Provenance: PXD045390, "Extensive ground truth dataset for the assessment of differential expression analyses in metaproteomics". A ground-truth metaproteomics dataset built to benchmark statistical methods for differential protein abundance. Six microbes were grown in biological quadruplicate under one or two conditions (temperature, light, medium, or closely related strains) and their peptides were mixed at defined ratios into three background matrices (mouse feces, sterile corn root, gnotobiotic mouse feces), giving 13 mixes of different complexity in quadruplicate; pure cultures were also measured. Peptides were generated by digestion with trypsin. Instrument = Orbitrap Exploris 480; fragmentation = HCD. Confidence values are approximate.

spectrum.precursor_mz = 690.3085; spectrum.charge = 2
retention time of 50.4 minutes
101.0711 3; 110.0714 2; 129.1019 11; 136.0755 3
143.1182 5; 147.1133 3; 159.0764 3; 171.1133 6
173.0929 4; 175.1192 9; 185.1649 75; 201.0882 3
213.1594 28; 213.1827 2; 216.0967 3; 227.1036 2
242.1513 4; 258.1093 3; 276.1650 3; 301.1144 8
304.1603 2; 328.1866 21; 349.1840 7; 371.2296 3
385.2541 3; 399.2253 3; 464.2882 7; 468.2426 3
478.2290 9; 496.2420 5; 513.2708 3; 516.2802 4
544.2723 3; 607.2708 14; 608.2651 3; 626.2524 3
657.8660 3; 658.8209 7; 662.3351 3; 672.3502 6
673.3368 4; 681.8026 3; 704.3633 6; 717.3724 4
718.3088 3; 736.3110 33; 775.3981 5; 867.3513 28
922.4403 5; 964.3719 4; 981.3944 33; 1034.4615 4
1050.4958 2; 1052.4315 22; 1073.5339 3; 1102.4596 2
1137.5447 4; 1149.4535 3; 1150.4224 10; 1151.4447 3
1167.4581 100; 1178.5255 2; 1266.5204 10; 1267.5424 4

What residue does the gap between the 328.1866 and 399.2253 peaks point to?
gap=71.0387; residue=alanine (A); residue mass=71.0371

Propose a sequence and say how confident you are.
1. LVDANMEEESSR, probability 0.99

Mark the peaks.
mz,ion
175.1192,y1
185.1649,a2
213.1594,b2
301.1144,int. DAN
328.1866,b3
349.1840,y3
371.2296,a4
399.2253,b4
478.2290,y4
496.2420,b5-17
513.2708,b5
607.2708,y5
681.8026,p-17(2+)
736.3110,y6
867.3513,y7
964.3719,y8-17
981.3944,y8
1052.4315,y9
1149.4535,y10-18
1150.4224,y10-17
1167.4581,y10
1266.5204,y11